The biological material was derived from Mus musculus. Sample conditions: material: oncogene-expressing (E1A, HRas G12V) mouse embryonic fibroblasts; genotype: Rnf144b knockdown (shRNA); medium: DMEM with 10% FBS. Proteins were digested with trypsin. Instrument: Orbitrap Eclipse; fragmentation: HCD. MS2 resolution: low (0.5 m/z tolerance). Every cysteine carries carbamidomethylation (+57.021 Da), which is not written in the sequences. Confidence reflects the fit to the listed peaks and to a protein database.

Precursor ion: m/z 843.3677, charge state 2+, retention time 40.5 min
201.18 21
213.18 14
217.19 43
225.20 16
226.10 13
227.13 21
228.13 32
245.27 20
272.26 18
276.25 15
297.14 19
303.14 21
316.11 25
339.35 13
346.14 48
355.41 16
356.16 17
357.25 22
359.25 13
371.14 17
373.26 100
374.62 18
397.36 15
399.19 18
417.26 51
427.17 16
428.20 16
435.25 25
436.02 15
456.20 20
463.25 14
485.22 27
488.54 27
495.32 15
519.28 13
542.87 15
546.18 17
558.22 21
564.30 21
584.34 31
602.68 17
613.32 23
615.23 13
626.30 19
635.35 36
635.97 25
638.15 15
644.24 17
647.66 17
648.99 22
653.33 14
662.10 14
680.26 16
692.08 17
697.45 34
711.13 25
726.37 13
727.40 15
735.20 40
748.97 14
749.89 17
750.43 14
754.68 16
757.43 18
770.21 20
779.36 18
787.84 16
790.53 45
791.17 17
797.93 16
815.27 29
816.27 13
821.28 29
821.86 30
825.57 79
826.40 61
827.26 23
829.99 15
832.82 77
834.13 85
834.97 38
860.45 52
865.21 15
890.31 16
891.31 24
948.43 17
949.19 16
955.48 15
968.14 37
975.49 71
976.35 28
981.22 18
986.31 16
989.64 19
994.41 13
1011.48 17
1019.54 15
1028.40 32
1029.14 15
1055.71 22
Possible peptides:
1) TDEAFFDSERDPEK, 0.99
Explained intensity: 24%
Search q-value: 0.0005
Organism: Mus musculus
Observed mass: 1684.721 Da
Residues the ladder does not order: T1-D2, S8-D11, E13-K14
Marked peaks: 373.26: y3; 834.13: precursor-18^2; 975.49: y8; 860.45: y7; 417.26: b4; 346.14: b3; 217.19: b2; 635.35: y10^2; 976.35: y8+i; 564.30: b5; 399.19: b4-18; 546.18: b5-18; 276.25: y2